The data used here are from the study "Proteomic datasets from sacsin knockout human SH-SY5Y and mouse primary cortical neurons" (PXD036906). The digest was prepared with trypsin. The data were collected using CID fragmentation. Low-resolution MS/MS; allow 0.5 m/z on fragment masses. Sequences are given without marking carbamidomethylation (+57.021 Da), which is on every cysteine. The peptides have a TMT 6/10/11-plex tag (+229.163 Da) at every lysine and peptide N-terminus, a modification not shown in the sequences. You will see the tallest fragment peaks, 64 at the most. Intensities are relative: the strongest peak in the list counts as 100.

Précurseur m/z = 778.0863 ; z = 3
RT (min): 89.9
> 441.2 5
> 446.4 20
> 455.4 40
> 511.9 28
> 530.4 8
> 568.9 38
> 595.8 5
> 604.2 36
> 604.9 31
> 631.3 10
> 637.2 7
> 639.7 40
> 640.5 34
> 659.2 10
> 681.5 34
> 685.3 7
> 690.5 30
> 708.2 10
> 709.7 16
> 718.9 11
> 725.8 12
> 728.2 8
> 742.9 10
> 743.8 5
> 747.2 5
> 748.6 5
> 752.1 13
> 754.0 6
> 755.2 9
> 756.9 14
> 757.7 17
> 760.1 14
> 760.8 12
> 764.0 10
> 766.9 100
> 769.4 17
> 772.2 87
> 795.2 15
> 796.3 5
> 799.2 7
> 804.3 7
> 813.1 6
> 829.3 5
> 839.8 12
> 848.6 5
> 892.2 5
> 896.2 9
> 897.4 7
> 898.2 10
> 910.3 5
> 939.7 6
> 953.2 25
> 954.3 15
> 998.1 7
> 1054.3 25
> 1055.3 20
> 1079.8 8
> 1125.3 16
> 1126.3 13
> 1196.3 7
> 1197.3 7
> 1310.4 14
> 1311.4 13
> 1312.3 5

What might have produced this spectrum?
DLNISHINAATGTSASLVYR
Probability: 99%
Not ruled out: none close

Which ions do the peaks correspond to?
455.4 is b6²⁺; 511.9 is b7²⁺; 568.9 is b8²⁺; 604.2 is b9²⁺; 637.2 is y5; 639.7 is b10²⁺; 685.3 is b4; 690.5 is b11²⁺; 708.2 is y6; 709.7 is b12-H2O²⁺; 718.9 is b12²⁺; 755.2 is b5-NH3; 769.4 is b13²⁺; 795.2 is y7; 796.3 is y7 M+1; 839.8 is b15-NH3²⁺ or b15-H2O²⁺; 896.2 is y8; 953.2 is y9; 954.3 is y9 M+1; 998.1 is b18²⁺; 1054.3 is y10; 1055.3 is y10 M+1; 1079.8 is b19²⁺; 1125.3 is y11; 1126.3 is y11 M+1; 1196.3 is y12; 1310.4 is y13; 1311.4 is y13 M+1

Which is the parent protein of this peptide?
Protocadherin 9 (Pcdh9, F8VPK8), residues 46 to 65.

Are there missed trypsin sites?
None.